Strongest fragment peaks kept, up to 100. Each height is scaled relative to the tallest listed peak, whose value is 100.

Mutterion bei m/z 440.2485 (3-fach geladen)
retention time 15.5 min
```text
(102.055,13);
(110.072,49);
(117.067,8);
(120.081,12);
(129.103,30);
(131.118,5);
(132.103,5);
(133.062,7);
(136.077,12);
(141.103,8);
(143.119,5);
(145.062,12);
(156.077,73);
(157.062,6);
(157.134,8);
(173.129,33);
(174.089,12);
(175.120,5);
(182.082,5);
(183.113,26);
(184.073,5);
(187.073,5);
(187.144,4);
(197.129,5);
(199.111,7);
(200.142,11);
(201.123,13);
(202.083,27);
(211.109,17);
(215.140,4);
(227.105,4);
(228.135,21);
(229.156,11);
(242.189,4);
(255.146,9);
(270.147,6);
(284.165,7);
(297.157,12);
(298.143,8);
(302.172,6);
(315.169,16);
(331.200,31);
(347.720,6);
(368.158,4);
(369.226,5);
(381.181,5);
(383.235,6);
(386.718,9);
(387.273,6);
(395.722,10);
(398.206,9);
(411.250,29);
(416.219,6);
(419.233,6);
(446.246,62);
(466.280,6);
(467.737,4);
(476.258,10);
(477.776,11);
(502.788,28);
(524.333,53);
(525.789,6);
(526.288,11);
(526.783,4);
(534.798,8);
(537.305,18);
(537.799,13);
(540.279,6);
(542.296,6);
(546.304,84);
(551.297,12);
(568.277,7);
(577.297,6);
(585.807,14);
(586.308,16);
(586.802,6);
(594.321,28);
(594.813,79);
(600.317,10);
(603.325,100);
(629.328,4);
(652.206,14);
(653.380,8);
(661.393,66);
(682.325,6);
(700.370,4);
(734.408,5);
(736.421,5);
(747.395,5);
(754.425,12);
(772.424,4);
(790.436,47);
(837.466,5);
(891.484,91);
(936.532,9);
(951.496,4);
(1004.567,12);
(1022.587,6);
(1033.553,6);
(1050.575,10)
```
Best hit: INSLTEHLRVH
Probability: 99%
Mods: none | Elemental formula: C57H95N19O17 | Calculated mass: 1317.7153 Da | Intensity explained: 70% | Bonds covered: 10 of 10 | From protein: Small ribosomal subunit protein uS15 (rpsO, A0A1M6B5L7) | Protein positions: 36-46 | Order not shown by the fragments: none
Marked peaks: 603.33 is y10^2 | 891.48 is y7 | 546.30 is y9^2 | 594.81 is y10-NH3^2 | 156.08 is y1 | 661.39 is y5 | 446.25 is y7^2 | 524.33 is y4 | 110.07 is H immonium | 790.44 is y6 | 173.13 is int SL-CO | 331.20 is y5^2 | 411.25 is y3 | 502.79 is y8^2 | 594.32 is y10-H2O^2 | 202.08 is int NS | 183.11 is int SL-H2O | 228.14 is b2 | 211.11 is b2-NH3 | 315.17 is b3 | 102.06 is E immonium | 201.12 is int SL | 174.09 is int NS-CO | 1004.57 is y8 | 297.16 is b3-H2O | 200.14 is a2 | 395.72 is y6^2 | 398.21 is b7^2 | 255.15 is y2 | 386.72 is y6-H2O^2 | 298.14 is b3-NH3 | 416.22 is int NSLT | 302.17 is int SLT | 184.07 is int NS-H2O | 197.13 is int LT-H2O | 368.16 is int TEH | 215.14 is int LT | 772.42 is y6-H2O | 187.14 is int LT-CO

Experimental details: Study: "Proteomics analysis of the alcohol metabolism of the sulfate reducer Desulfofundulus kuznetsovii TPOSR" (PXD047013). The biological material was derived from Desulfofundulus sp. TPOSR. Experimental condition: strain: TPOSR (DSM 110707); genome: GCF_011393055.1; material: cells; treatment: methanol (20 mM) as electron donor; time: mid-exponential phase. The digestion used trypsin. For these measurements the instrument was Orbitrap Exploris 480 and fragmentation was done by HCD.